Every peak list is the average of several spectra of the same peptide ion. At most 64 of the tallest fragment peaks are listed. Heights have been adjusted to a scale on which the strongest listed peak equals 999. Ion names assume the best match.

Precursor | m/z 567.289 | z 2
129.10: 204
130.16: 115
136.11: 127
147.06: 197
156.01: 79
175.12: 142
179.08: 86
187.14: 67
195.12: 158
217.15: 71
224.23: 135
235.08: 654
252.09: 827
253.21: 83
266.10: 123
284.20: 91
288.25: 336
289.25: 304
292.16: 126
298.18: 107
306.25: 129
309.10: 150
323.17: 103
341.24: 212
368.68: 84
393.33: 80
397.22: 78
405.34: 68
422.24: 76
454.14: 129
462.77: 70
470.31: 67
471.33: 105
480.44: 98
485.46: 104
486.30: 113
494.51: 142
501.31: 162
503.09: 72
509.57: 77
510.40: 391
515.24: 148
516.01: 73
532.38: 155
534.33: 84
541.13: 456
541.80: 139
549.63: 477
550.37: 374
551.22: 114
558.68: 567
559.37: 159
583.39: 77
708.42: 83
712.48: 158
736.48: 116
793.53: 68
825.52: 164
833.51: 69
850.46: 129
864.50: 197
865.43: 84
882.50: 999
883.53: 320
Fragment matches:
y1	147.06
y2	284.20
y3	341.24
y4	470.31
y5	583.39
y6	712.48
y7	825.52
y8	882.50
y9++	510.40
b2	252.09
b3	309.10
b4	422.24
b7	793.53
b7++	397.22
b8	850.46
y1-H2O	129.10
y2-H2O	266.10
y3-H2O	323.17
y8-H2O	864.50
b2-NH3	235.08
b3-NH3	292.16
b4-NH3	405.34
b5-NH3	534.33
b8-NH3	833.51
a2	224.23
parent-H2O++	558.68
y8 13C	883.53
Putative peptide: NHGLELEGHK, 0.99
Formula: C48H76N16O16
Share of listed intensity explained: 54%
Order not fixed by the main ion series: none

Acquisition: Sample: Zea mays. Ion dissociation was performed by HCD. Fragment m/z values are accurate only to about 0.5.